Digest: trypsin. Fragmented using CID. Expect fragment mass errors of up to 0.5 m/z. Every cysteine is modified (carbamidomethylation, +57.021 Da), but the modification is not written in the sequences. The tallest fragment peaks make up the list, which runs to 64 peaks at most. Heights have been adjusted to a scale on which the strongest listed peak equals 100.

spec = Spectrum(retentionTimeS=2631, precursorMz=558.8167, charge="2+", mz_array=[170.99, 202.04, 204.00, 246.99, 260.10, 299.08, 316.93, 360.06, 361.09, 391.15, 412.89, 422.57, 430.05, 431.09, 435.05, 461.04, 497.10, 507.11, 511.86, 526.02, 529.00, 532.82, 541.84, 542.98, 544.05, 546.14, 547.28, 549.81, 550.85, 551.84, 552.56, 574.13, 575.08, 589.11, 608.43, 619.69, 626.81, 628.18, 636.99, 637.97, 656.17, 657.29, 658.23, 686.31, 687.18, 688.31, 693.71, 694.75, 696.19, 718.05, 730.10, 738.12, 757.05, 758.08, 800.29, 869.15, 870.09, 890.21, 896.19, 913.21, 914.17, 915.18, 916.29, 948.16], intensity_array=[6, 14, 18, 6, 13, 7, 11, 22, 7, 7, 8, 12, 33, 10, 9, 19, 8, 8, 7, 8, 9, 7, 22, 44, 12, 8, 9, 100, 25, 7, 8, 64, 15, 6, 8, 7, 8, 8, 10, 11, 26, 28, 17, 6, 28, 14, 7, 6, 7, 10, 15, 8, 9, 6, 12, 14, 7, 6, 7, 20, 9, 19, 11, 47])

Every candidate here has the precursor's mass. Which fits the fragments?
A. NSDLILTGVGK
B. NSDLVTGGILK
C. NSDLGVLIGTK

Final answer: A, NSDLILTGVGK. Looking at matched b and y ions, we get 14 for A, 8 for B and 7 for C.

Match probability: 0.99
Peaks accounted for:
- 202.04: b2
- 204.00: y2
- 299.08: b3-H2O
- 316.93: b3
- 360.06: y4
- 361.09: y4 isotope
- 412.89: b4-NH3
- 430.05: b4
- 431.09: b4 isotope
- 461.04: y5
- 526.02: b5-NH3
- 542.98: b5
- 544.05: b5 isotope
- 549.81: parent-H2O^2+
- 574.13: y6
- 575.08: y6 isotope
- 628.18: a6
- 656.17: b6
- 687.18: y7
- 688.31: y7 isotope
- 757.05: b7
- 758.08: b7 isotope
- 800.29: y8
- 896.19: b9-NH3
- 913.21: b9
- 914.17: b9 isotope
- 915.18: y9
- 916.29: y9 isotope